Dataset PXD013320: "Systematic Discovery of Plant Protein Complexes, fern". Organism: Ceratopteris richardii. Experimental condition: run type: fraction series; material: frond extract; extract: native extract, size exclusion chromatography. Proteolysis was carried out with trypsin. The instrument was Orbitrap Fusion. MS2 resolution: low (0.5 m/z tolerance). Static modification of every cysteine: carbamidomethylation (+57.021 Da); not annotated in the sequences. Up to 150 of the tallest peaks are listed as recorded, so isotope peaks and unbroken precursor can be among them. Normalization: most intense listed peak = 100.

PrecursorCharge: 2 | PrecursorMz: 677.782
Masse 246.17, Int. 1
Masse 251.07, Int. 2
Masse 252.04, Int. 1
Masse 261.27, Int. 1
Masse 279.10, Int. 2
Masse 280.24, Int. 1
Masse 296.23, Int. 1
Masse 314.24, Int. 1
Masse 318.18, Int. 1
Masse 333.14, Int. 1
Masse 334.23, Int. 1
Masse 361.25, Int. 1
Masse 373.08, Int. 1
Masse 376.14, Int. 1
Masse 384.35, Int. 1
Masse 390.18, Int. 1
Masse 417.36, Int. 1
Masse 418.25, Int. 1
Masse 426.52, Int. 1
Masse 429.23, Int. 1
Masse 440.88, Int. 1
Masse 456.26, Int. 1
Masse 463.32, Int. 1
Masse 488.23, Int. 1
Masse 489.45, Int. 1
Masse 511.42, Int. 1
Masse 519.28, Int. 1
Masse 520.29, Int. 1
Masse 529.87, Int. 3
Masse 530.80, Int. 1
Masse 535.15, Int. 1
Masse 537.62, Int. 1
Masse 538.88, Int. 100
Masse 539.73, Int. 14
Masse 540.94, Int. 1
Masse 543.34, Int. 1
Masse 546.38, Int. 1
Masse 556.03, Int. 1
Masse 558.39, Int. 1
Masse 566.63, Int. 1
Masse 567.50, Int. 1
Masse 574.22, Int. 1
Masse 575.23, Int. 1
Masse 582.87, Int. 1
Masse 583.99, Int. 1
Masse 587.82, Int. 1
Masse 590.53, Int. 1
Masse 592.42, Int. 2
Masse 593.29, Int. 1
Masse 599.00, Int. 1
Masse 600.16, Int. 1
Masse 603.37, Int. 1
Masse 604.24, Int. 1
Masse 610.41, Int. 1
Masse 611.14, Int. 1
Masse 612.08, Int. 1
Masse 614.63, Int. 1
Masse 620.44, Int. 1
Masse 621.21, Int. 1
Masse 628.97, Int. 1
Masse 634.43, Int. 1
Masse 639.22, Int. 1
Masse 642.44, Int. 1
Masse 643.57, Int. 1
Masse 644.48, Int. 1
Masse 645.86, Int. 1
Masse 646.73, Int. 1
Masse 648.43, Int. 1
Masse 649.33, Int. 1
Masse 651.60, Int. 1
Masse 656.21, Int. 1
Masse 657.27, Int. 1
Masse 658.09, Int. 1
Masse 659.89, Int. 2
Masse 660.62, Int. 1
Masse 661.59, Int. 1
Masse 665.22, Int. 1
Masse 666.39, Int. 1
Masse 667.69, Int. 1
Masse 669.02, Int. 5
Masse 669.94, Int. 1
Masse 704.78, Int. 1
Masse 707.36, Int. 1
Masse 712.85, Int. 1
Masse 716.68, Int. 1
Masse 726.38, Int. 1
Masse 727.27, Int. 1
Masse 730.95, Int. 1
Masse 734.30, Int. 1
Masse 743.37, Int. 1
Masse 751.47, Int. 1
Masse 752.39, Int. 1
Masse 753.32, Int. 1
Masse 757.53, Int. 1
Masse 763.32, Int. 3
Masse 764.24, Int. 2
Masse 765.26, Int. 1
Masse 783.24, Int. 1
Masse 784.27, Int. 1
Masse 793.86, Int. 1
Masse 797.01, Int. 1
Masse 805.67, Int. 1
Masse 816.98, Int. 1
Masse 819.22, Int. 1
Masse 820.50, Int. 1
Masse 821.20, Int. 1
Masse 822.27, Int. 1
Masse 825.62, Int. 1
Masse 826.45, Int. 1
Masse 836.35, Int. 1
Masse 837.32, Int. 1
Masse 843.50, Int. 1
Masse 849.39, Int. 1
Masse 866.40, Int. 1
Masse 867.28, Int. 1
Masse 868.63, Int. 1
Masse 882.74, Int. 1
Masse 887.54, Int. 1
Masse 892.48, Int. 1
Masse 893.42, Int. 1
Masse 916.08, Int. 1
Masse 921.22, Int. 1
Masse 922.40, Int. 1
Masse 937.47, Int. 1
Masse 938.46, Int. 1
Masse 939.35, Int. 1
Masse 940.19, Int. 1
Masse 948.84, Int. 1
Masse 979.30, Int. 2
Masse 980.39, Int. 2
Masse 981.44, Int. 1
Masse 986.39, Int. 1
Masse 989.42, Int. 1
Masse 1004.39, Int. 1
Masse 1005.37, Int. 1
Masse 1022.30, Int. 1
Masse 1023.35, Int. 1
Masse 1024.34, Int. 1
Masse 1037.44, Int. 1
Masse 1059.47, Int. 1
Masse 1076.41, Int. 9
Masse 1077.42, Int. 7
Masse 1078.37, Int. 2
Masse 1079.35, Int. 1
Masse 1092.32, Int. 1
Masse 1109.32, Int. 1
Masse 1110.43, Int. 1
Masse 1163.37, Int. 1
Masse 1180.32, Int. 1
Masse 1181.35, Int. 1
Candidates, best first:
1) DYPSEDEWSAR - 0.99
PTMs: none
Calculated monoisotopic mass: 1353.5473 Da
Bond coverage: 2 of 10
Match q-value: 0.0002
Assigned peaks: 763.32 = y6, 1076.41 = y9, 538.88 = y9^2+, 279.10 = b2, 529.87 = y9-H2O^2+, 251.07 = a2, 669.02 = parent-H2O^2+, 764.24 = y6 iso1, 1077.42 = y9 iso1